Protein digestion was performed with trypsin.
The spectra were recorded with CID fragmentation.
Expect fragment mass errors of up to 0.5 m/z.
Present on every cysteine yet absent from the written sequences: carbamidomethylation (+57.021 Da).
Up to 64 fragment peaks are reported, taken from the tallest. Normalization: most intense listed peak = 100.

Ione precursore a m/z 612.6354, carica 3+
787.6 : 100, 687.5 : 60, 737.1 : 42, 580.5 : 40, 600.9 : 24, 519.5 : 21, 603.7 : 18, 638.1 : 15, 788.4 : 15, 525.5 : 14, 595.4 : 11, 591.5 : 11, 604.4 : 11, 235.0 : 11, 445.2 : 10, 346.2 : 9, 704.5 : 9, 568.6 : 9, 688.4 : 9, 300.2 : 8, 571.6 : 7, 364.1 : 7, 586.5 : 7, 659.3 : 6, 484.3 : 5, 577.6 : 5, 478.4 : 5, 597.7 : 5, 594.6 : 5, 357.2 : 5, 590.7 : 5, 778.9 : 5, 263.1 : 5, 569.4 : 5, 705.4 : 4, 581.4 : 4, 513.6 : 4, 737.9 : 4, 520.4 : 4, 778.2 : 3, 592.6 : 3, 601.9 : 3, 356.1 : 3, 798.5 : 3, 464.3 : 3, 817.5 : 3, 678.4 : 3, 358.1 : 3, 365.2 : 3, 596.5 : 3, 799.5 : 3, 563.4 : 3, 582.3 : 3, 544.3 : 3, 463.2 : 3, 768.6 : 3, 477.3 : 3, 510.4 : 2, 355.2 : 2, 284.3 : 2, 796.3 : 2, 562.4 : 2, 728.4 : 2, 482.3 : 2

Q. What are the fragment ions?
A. 284.3 -> y2 +HK; 484.3 -> y4 +AE; 580.5 -> y9^2; 638.1 -> y10^2 +D; 687.5 -> y11^2 +V; 737.1 -> y12^2 +V; 787.6 -> y13^2 +T; 525.5 -> y13^3; 263.1 -> b2 +DF; 364.1 -> b3 +T; 463.2 -> b4 +V; 562.4 -> b5 +V; 346.2 -> b3-H2O; 445.2 -> b4-H2O; 235.0 -> a2

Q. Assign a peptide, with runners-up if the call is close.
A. DFTVVDQRDYIAEHK [99%]

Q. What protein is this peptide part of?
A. GTP pyrophosphokinase YjbM (yjbM, O31611), residues 98 to 112.

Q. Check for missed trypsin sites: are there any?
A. 1 missed, following R8.

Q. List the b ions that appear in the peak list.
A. b2, b3, b4 and b5.

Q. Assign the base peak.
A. That's y13^2 at m/z 787.6, in other words the last 13 residues (TVVDQRDYIAEHK), charge 2+.